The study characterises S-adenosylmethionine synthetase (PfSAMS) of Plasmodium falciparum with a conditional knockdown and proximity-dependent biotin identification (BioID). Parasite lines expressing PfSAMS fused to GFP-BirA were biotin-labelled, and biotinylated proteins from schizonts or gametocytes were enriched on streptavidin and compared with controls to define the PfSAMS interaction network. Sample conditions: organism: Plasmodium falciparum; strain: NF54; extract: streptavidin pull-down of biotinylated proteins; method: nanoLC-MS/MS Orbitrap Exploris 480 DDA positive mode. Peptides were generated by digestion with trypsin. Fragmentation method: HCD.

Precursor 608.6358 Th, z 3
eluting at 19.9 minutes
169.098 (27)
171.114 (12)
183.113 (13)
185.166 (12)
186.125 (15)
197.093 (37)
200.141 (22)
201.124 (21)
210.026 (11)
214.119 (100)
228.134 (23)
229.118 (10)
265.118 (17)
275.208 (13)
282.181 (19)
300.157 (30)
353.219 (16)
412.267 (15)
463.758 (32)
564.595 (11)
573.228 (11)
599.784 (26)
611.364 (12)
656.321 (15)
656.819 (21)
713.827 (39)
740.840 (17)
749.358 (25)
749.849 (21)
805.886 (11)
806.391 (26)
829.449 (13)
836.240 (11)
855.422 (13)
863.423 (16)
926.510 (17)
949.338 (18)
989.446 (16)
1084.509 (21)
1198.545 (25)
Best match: VNLADLNNDEDQAHKK 99%
Mods: none | Error: +2.5 ppm | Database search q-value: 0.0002 | Measured neutral mass: 1822.886 Da
Fragment annotation:
169.098 (27) <none>
171.114 (12) <none>
183.113 (13) <none>
185.166 (12) <none>
186.125 (15) <a(2)>
197.093 (37) <b(2)-NH3>
200.141 (22) <int. NL-CO>
201.124 (21) <int. DL-CO>
210.026 (11) <none>
214.119 (100) <b(2)>
228.134 (23) <int. NL>
229.118 (10) <int. DL>
265.118 (17) <none>
275.208 (13) <y(2)>
282.181 (19) <none>
300.157 (30) <int. LAD>
353.219 (16) <none>
412.267 (15) <y(3)>
463.758 (32) <none>
564.595 (11) <none>
573.228 (11) <none>
599.784 (26) <y(10)^2>
611.364 (12) <y(5)>
656.321 (15) <y(11)^2>
656.819 (21) <y(11)^2 M+1>
713.827 (39) <y(12)^2>
740.840 (17) <y(13)-NH3^2>
749.358 (25) <y(13)^2>
749.849 (21) <none>
805.886 (11) <y(14)^2>
806.391 (26) <none>
829.449 (13) <none>
836.240 (11) <none>
855.422 (13) <y(7)>
863.423 (16) <none>
926.510 (17) <none>
949.338 (18) <none>
989.446 (16) <none>
1084.509 (21) <y(9)>
1198.545 (25) <y(10)>